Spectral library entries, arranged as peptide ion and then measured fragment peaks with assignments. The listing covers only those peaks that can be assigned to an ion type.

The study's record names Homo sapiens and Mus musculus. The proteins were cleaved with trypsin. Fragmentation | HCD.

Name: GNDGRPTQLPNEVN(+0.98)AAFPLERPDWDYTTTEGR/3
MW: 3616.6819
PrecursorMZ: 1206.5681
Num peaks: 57
112.087 9 imm. R-NH3
120.081 7 imm. F
158.093 9 y1-NH3
175.119 15 y1
183.149 4 int LP-CO
211.143 4 int LP
212.103 5 int PN
214.129 5 y2-H2O
215.114 5 y2-NH3
232.140 63 y2
309.157 5 int PTQ-H2O
327.166 7 int PTQ
341.145 10 b7-NH3^2
361.183 4 y3
440.251 4 int PTQL
462.231 6 y4
472.223 4 a5
483.194 3 b5-NH3
500.220 37 b5
555.239 9 int PNEVN(+0.98)
563.279 6 y5
640.302 7 b12^2
664.326 6 y6
747.355 5 b14^2
748.841 28 y12^2
782.871 6 b15^2
818.381 5 b16^2
826.383 7 b8
827.388 100 y7
909.919 6 y15-NH3^2
911.462 7 a9
918.432 11 y15^2
939.464 23 b9
942.417 5 y8
991.963 4 y16^2
992.464 7 y16^2 13C
1063.004 90 y18^2
1111.198 60 y29^3
1120.507 5 y19^2
1128.495 82 y9
1139.562 10 b21^2
1150.553 4 b11
1170.045 8 y20^2
1200.559 10 parent-H2O^3
1200.889 29 parent-NH3^3
1245.611 58 b23^2
1279.602 10 b12
1340.125 20 y23^2
1387.641 4 b25-NH3^2
1396.142 37 b25^2
1477.672 4 b26^2
1493.698 64 b14
1559.727 14 y27^2
1635.747 4 b16
1693.768 10 b30^2
1782.859 8 b17
1818.827 9 y15-NH3
Estimated probability: 99%

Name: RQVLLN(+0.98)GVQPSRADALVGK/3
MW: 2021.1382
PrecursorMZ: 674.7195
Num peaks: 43
101.071 6 imm. Q
101.108 3 imm. K
112.087 1 imm. R-NH3
129.102 100 y1-H2O
130.086 13 y1-NH3
147.113 17 y1
157.097 2 int GV
167.081 2 int PS-H2O
185.092 4 int PS
186.124 11 y2-H2O
187.108 4 y2-NH3
204.134 42 y2
226.118 2 int QP
228.134 1 int QV
295.140 2 int QPS-H2O
303.202 11 y3
313.150 4 int QPS
384.236 2 b3
487.324 3 y5
497.320 3 b4
527.259 2 int PSRAD
598.293 2 int PSRADA
610.403 3 b5
649.364 3 y13^2
669.045 1 parent-NH3^3
708.405 2 b6-NH3
725.429 19 b6
759.902 2 b14-NH3^2
760.407 2 b14-NH3^2 13C
768.417 16 b14^2
782.452 12 b7
795.422 2 b15-NH3^2
803.936 12 b15^2
851.965 2 b16-NH3^2
852.468 2 b16-NH3^2 13C
853.527 3 a8
860.479 18 b16^2
881.521 6 b8
910.012 7 b17^2
910.514 9 b17^2 13C
938.524 4 b18^2
1009.582 4 b9
1013.574 8 y10
Estimated probability: 99%